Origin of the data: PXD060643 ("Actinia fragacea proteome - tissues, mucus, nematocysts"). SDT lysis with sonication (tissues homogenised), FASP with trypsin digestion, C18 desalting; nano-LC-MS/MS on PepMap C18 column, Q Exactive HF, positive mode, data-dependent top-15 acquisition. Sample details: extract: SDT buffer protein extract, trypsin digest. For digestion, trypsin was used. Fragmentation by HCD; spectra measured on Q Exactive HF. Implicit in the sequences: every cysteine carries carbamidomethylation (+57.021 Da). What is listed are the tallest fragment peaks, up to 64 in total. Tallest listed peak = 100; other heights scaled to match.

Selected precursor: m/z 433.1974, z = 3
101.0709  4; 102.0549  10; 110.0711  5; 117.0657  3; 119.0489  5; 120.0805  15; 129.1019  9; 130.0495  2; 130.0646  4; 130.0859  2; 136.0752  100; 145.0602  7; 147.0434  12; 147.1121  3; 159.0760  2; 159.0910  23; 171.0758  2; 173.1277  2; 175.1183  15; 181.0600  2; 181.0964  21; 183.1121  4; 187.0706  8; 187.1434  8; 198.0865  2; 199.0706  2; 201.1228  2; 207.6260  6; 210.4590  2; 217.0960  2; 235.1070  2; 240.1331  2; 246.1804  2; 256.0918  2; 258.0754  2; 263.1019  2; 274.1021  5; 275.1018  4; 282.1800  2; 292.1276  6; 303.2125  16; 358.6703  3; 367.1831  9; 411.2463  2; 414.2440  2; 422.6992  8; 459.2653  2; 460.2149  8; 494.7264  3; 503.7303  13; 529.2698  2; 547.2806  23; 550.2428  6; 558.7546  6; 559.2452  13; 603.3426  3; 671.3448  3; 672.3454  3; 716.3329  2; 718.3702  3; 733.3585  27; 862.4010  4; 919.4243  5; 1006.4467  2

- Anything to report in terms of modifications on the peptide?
  No, nothing to report.

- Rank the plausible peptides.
  YQSGEWDEKR (99%)

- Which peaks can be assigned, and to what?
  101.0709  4 imm(Q); 102.0549  10 imm(E); 110.0711  5 none; 117.0657  3 int. SG-CO; 119.0489  5 none; 120.0805  15 none; 129.1019  9 none; 130.0495  2 none; 130.0646  4 none; 130.0859  2 none; 136.0752  100 imm(Y); 145.0602  7 int. SG; 147.0434  12 none; 147.1121  3 none; 159.0760  2 int. GE-CO; 159.0910  23 imm(W); 171.0758  2 none; 173.1277  2 none; 175.1183  15 y1; 181.0600  2 none; 181.0964  21 none; 183.1121  4 none; 187.0706  8 int. GE; 187.1434  8 none; 198.0865  2 none; 199.0706  2 none; 201.1228  2 none; 207.6260  6 y3-H2O++; 210.4590  2 none; 217.0960  2 none; 235.1070  2 none; 240.1331  2 none; 246.1804  2 none; 256.0918  2 int. SGE-H2O; 258.0754  2 none; 263.1019  2 none; 274.1021  5 int. SGE; 275.1018  4 b2-NH3; 282.1800  2 none; 292.1276  6 b2; 303.2125  16 y2; 358.6703  3 y5-NH3++; 367.1831  9 y5++; 411.2463  2 none; 414.2440  2 y3-H2O; 422.6992  8 y6-H2O++; 459.2653  2 none; 460.2149  8 y7++; 494.7264  3 y8-H2O++; 503.7303  13 y8++; 529.2698  2 y4-H2O; 547.2806  23 y4; 550.2428  6 none; 558.7546  6 y9-H2O++; 559.2452  13 y9-NH3++; 603.3426  3 none; 671.3448  3 none; 672.3454  3 none; 716.3329  2 y5-NH3; 718.3702  3 none; 733.3585  27 y5; 862.4010  4 y6; 919.4243  5 y7; 1006.4467  2 y8

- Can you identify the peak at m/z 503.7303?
  The peak at m/z 503.7303 belongs to y8++, i.e. the last 8 residues (SGEWDEKR), charge 2+.

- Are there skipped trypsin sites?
  n = 1; after K9.